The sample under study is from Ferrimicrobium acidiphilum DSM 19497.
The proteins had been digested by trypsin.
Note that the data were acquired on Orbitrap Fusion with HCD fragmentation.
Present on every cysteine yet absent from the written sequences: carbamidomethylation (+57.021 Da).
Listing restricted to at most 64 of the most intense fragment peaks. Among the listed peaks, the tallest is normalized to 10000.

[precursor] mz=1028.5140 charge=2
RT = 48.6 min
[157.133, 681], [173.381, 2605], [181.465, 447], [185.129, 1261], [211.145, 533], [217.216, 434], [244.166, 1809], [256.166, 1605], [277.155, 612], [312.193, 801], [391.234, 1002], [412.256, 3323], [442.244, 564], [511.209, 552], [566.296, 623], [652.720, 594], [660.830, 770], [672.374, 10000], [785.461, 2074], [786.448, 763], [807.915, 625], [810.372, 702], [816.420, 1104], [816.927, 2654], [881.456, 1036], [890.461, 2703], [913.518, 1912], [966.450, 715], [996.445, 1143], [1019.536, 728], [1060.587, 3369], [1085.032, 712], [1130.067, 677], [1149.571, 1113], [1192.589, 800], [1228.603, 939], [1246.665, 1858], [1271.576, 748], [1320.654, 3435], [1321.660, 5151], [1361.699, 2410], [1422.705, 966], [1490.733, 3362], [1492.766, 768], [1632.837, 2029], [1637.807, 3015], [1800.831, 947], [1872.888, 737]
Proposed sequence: AIAYFEDWFQIPYPAPK
Assignment confidence: 99%
PTMs: none | Elemental formula: C103H138N20O25 | Theoretical neutral mass: 2055.0142 Da | Intensity explained: 52% | Bond coverage: 12 of 16 | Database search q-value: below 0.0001 | Protein's organism: Ferrimicrobium acidiphilum | Precursor neutral mass: 2055.013 Da
Identified fragments: 672.374 (y(6)); 1060.587 (y(9)); 1490.733 (y(12)); 412.256 (y(4)); 1637.807 (y(13)); 1361.699 (y(11)); 785.461 (y(7)); 913.518 (y(8)); 1246.665 (y(10)); 244.166 (y(2)); 256.166 (b(3)); 185.129 (b(2)); 996.445 (b(8)); 1271.576 (b(10)); 810.372 (b(7)); 157.133 (a(2)); 566.296 (b(5)); 211.145 (int IP)